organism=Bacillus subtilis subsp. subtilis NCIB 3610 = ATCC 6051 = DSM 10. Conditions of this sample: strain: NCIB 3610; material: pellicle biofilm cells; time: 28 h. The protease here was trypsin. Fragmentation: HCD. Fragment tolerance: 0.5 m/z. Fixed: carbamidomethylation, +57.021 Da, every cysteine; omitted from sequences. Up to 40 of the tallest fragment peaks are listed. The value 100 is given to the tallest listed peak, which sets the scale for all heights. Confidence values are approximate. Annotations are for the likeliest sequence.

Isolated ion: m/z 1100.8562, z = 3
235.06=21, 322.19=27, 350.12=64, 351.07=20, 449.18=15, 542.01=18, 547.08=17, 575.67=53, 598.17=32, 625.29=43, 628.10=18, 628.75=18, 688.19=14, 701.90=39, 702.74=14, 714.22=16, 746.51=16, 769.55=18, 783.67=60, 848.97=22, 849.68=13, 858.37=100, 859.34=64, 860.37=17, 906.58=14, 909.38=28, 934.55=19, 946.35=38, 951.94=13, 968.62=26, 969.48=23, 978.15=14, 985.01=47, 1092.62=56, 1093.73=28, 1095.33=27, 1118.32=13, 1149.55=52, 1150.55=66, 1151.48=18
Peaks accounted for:
y5	598.17
y7 +PY	858.37
y9 +PH	1092.62
y9(2+)	547.08
y10 +G	1149.55
y14(2+)	746.51
b2 +YW	350.12
b3 +V	449.18
b5 +QH	714.22
b8 +CED	1118.32
b10(2+) +HF	701.90
b11(2+) +Y	783.67
b12(2+) +M	848.97
b19(3+)	769.55
b15-H2O(2+)	968.62
a2	322.19
b2 isotope	351.07
y7 isotope	859.34
y9 isotope	1093.73
ID: YWVQHCEDHFYMIGSVVGPHPYPQVVR - 0.99
Elemental formula: C153H214N40O39S2 | Calculated monoisotopic mass: 3299.5433 Da | Mass error: +1.0 ppm | Cleavages seen: 13 of 26 | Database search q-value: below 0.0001 | Species: Bacillus subtilis | Neutral mass: 3299.547 Da